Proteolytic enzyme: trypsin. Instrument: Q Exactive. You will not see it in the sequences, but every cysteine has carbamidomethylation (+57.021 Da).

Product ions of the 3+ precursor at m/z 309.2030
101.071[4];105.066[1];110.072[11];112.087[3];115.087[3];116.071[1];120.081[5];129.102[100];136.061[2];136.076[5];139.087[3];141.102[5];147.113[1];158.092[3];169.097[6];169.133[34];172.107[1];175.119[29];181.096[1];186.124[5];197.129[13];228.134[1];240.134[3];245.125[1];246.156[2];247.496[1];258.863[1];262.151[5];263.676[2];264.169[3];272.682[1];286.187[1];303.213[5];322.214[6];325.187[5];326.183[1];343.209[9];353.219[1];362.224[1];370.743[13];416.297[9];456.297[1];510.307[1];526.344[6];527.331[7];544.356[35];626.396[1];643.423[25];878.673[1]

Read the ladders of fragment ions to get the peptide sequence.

Precursor: m/z 309.2030; charge: 3+; neutral mass: 924.587 Da.

Reading the y ions from the C-terminus, with water plus a proton (19.018) as the start:
y1 175.119: +156.101 = R
y2 303.213: +128.094 = K
y3 416.297: +113.084 = L/I
y4 544.356: +128.059 = Q
y5 643.423: +99.067 = V
Remaining mass between the last y ion and MH+: 282.17 = a gap (residues unknown)

b series, N-terminal end first, starting from the mass of a proton (1.007):
b2 186.124: +185.117 = a mass that would fit G + K
b? 510.307: +324.183 = a gap (residues unknown)
How far from the last b ion to MH+ minus water? 397.28 = a gap (residues unknown)

Joining the ladders at b 186.124 and y 643.423: 97.05 = P

These singly charged ions give only part of the sequence: (185.117 Da)PVQLKR. Read L as L or I.

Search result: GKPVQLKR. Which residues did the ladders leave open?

The gap of 185.117 is GK, calculated 185.116.
Total: 924.587 Da calculated, 924.587 Da from the precursor.

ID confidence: 99%
Peak identities:
imm(Q)	101.071
imm(R-17)	112.087
y1-17	158.092
b2-17	169.097
y1	175.119
b2	186.124
y6^3	247.496
y4-17^2	264.169
y4^2	272.682
y2-17	286.187
y2	303.213
y5^2	322.214
internal PVQ	325.187
y6-17^2	362.224
y6^2	370.743
y3	416.297
b5	510.307
y4-18	526.344
y4-17	527.331
y4	544.356
y5-17	626.396
y5	643.423